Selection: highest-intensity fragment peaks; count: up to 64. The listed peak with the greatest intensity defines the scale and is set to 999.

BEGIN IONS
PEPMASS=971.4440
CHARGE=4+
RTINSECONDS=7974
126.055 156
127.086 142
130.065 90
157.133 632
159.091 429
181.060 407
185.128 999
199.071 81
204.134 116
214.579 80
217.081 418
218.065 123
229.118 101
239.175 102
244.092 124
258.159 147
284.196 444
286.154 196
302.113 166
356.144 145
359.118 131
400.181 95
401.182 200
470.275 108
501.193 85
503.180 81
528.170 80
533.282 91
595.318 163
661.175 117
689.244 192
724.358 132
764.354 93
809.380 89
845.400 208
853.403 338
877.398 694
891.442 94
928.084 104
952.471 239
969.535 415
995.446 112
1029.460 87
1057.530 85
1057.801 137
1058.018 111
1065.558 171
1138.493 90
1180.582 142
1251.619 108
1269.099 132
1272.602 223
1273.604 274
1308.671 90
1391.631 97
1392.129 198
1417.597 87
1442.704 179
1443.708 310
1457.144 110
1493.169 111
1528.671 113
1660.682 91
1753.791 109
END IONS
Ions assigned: y4 = 595.32, y5 = 724.36, y6 = 853.40, y12^2+ = 764.35, y14 = 1753.79, y14^2+ = 877.40, y23^2+ = 1391.63, y23^3+ = 928.08, y24^2+ = 1457.14, y25^3+ = 995.45, y29^3+ = 1138.49, b2 = 185.13, b3 = 284.20, b4 = 470.28, a2 = 157.13, internal SE-H2O = 199.07, internal SE = 217.08, internal VE = 229.12, internal DQ = 244.09, internal VW-CO = 258.16, internal VW = 286.15, internal WD = 302.11, internal DQD = 359.12, internal VWD = 401.18, immonium W = 159.09, y23^2+ M+1 = 1392.13
Candidate: AIVWDQDAAMGSNYHVEEIPEDMVEISET[+27.9949]YREK [0.40]; else another sequence or form [0.60]
Precursor neutral mass: 3881.747 Da

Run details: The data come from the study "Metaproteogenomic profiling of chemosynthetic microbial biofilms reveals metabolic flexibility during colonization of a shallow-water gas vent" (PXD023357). Recorded for this sample: organism: microbial mat metagenome (Epsilon- and Gammaproteobacteria); material: filamentous microbial biofilm; setting: shallow-water marine gas vent, about 3 m depth; extract: total protein, Laemmli buffer and urea, in-gel trypsin digest; method: label-free nanoLC-MS/MS, C18, Q Exactive HF, data-dependent acquisition. The protease here was trypsin.